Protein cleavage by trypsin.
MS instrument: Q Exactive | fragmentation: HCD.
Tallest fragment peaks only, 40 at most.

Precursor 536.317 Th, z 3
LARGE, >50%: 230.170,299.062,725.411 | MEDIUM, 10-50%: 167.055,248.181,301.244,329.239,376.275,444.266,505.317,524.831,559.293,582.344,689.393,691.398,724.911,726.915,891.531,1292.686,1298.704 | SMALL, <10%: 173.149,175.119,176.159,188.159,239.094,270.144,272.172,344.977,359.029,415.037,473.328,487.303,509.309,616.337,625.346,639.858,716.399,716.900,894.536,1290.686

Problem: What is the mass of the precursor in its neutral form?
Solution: 1605.929 Da; that is (m/z − 1.00728) times 3.

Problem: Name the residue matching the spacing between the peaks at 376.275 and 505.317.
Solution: A difference of 129.042 is observed; it matches glutamate (E), residue mass 129.043.

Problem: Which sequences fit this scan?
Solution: (tmt)-VDDK(tmt)WEK(tmt)
Estimated confidence: almost certain, 99%

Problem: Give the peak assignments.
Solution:
230.170,intact tag
301.244,a1
329.239,b1
376.275,y1
444.266,b2
487.303,y2-H2O
505.317,y2
524.831,y4++
559.293,b3
582.344,y5++
616.337,b6++
639.858,y6++
691.398,y3

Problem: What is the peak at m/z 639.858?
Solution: It is y6++ at m/z 639.858: the last 6 residues (DDKWEK), charge 2+.

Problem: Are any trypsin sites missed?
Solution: Count: 1. Location: after K4.